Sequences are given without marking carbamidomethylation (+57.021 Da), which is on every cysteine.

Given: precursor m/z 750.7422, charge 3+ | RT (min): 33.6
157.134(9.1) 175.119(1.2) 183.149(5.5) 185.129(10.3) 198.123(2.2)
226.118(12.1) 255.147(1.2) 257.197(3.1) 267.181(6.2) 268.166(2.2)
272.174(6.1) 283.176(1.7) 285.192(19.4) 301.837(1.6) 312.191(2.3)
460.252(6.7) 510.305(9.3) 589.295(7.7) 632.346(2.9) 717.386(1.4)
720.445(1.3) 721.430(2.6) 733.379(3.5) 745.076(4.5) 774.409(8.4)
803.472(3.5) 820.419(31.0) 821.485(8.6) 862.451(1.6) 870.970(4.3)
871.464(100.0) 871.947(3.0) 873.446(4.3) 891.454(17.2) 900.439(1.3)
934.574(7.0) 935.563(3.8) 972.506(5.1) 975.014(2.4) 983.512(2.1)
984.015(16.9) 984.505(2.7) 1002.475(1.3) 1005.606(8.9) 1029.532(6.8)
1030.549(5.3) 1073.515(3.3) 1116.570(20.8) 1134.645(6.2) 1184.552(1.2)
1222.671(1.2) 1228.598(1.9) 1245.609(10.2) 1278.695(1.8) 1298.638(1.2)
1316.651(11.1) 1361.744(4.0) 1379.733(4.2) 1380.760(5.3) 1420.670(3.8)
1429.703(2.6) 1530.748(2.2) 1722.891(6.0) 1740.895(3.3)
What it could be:
  KGVPQPLTLAESGTPGKETSPR [confident, 99%]
Mods: none | Chemical formula: C97H164N28O33 | Monoisotopic mass: 2249.2016 Da | Explained intensity: 74% | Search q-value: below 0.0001 | From protein: Rho-GAP domain-containing protein (SMACR_08043, A0A8S8ZTG7) | Residues: 4-25 | Measured neutral mass: 2249.205 Da | Stretches of unproven order: K1-V3, P4-Q5, P6-L7, T19-S20
Labelled peaks:
157.134: int LA-CO
175.119: y1
185.129: int LA
198.123: int PQ-CO
226.118: int PQ
255.147: y2-NH3
257.197: a3
267.181: b3-H2O
268.166: b3-NH3
272.174: y2
283.176: int PGK
285.192: b3
312.191: int PLT
460.252: y4
510.305: b5
589.295: y5
717.386: y6
720.445: b7
745.076: prec-NH3+++
774.409: y7
803.472: b8-H2O
821.485: b8
862.451: y17-NH3++
870.970: y17++
871.464: y8
934.574: b9
972.506: y9
975.014: y19-NH3++
983.512: y19++
1005.606: b10
1029.532: y10
1116.570: y11
1134.645: b11
1228.598: y12-NH3
1245.609: y12
1278.695: b13
1298.638: y13-H2O
1316.651: y13
1361.744: b14-H2O
1379.733: b14
1429.703: y14
1530.748: y15
1722.891: y17-H2O
1740.895: y17

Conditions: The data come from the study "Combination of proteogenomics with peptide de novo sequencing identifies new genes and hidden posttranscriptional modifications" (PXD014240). Sample origin: Sordaria macrospora. Recorded for this sample: strain: R19027 (wild type); genotype: wild type; genome: PRJNA391581; material: mycelium; time: 7 days; medium: BMM liquid medium; method: trypsin digestion, pH 8. Proteolysis was carried out with trypsin.